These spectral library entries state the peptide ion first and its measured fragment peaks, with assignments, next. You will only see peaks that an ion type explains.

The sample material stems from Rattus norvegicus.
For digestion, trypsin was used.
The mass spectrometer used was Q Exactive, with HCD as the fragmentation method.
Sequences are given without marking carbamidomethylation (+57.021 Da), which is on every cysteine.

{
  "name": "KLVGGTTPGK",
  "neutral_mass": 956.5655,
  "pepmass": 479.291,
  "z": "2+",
  "mzs": [301.187, 716.394, 147.113, 617.327, 829.480, 204.135, 187.108, 225.160, 242.186, 657.389, 224.176, 341.256, 283.177],
  "intensities": [100, 74, 51, 42, 30, 18, 14, 12, 12, 11, 10, 10, 9],
  "annotation": ["y3", "y8", "y1", "y7", "y9", "y2", "y2-NH3", "b2-NH3", "b2", "b7", "b2-H2O", "b3", "y3-H2O"]
}
Posterior probability: 0.99